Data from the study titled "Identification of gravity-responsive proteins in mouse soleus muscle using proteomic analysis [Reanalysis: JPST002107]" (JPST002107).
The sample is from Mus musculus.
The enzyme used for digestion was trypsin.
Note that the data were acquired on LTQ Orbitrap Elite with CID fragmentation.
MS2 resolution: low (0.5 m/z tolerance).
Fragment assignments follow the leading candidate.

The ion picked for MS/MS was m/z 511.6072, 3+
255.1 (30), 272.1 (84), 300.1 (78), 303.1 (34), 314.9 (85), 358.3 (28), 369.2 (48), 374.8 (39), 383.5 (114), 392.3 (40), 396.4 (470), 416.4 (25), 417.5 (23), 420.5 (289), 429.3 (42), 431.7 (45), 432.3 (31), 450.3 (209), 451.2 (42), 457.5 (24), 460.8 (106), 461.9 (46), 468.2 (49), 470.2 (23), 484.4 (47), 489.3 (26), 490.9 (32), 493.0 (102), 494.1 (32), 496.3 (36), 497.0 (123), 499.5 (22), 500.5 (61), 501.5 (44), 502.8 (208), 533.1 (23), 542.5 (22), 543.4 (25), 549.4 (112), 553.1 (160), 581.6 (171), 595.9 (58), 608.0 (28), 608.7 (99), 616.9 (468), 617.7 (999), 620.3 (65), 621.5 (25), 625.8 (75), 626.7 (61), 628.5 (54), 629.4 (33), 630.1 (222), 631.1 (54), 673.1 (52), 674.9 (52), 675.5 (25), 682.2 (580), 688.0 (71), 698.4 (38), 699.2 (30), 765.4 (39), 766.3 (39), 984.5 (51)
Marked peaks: 303.1 [y3], 450.3 [y4], 549.4 [y5], 620.3 [y6], 374.8 [y7^2], 460.8 [y9^2], 553.1 [y11^2], 617.7 [y12^2], 682.2 [y13^2], 300.1 [b2], 429.3 [b3], 984.5 [b9], 493.0 [b9^2], 272.1 [a2], 451.2 [y4 M+1], 621.5 [y6 M+1]
Rank 1: (cam)-IEEALGDKAVFAGR (fair)